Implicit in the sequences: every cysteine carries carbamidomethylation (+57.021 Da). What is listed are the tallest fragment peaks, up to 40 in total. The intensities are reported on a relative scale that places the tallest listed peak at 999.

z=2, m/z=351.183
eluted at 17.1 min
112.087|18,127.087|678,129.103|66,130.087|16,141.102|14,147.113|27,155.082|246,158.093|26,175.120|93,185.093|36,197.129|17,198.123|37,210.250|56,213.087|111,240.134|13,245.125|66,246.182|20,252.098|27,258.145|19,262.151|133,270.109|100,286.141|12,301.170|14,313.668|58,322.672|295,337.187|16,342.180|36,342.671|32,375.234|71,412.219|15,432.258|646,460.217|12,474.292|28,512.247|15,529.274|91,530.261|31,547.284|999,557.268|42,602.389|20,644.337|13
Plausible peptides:
1) GPDGLSR [99%]
Mods: none
Monoisotopic mass: 700.3504 Da
Intensity explained: 90%
Cleavages seen: 6 of 6
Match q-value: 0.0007
Neutral mass: 700.351 Da
Annotated peaks: 112.087 immonium R-NH3, 127.087 a2, 155.082 b2, 158.093 y1-NH3, 175.120 y1, 185.093 int. PD-CO, 213.087 int. PD, 240.134 int. GLS-H2O, 245.125 y2-NH3, 252.098 b3-H2O, 258.145 int. GLS, 262.151 y2, 270.109 b3, 286.141 int. DGL, 313.668 y6-H2O++, 322.672 y6++, 342.180 p-H2O++, 342.671 p-NH3++, 375.234 y3, 432.258 y4, 529.274 y5-H2O, 530.261 y5-NH3, 547.284 y5, 644.337 y6

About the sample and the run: Organism(s): Homo sapiens. Digest: trypsin. The instrument was LTQ Orbitrap, and the fragmentation method was HCD.